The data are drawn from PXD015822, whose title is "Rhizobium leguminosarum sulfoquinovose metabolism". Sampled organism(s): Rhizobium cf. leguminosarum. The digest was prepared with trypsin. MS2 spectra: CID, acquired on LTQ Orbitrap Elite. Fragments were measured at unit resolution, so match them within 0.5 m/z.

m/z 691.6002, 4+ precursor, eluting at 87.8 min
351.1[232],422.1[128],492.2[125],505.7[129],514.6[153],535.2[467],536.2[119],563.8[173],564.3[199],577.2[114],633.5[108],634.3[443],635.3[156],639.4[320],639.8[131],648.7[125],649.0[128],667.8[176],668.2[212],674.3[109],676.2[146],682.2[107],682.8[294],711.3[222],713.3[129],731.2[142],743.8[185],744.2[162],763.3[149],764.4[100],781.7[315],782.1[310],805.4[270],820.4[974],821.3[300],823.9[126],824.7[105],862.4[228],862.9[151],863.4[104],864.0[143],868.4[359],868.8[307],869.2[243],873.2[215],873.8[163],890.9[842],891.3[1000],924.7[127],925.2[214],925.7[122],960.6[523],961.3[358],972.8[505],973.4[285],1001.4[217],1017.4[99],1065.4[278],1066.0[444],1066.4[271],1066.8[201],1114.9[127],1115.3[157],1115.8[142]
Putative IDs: {"KEGTLTTIALPHDWC(+57.02)GYGEVIAGFK": "99%"}
Elemental formula: C126H191N31O37S
Intensity explained: 45%
Bonds covered: 13 of 24
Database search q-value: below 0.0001
Stretches of unproven order: K1-T7, P11-W14, G23-K25
Labelled peaks:
351.1[232] [y3+],422.1[128] [y4+],492.2[125] [unassigned],505.7[129] [unassigned],514.6[153] [unassigned],535.2[467] [y5+],536.2[119] [y5+ isotope],563.8[173] [unassigned],564.3[199] [unassigned],577.2[114] [unassigned],633.5[108] [unassigned],634.3[443] [y6+],635.3[156] [y6+ isotope],639.4[320] [unassigned],639.8[131] [unassigned],648.7[125] [unassigned],649.0[128] [unassigned],667.8[176] [unassigned],668.2[212] [unassigned],674.3[109] [unassigned],676.2[146] [unassigned],682.2[107] [unassigned],682.8[294] [unassigned],711.3[222] [unassigned],713.3[129] [b7-H2O+],731.2[142] [b7+],743.8[185] [unassigned],744.2[162] [unassigned],763.3[149] [y7+],764.4[100] [unassigned],781.7[315] [unassigned],782.1[310] [b14++],805.4[270] [unassigned],820.4[974] [y8+],821.3[300] [y8+ isotope],823.9[126] [unassigned],824.7[105] [unassigned],862.4[228] [b15++],862.9[151] [unassigned],863.4[104] [unassigned],864.0[143] [unassigned],868.4[359] [y15++],868.8[307] [unassigned],869.2[243] [unassigned],873.2[215] [unassigned],873.8[163] [unassigned],890.9[842] [unassigned],891.3[1000] [b16++],924.7[127] [unassigned],925.2[214] [y16++],925.7[122] [unassigned],960.6[523] [y17++],961.3[358] [unassigned],972.8[505] [b17++],973.4[285] [unassigned],1001.4[217] [unassigned],1017.4[99] [unassigned],1065.4[278] [unassigned],1066.0[444] [b19++],1066.4[271] [unassigned],1066.8[201] [unassigned],1114.9[127] [b20++],1115.3[157] [unassigned],1115.8[142] [unassigned]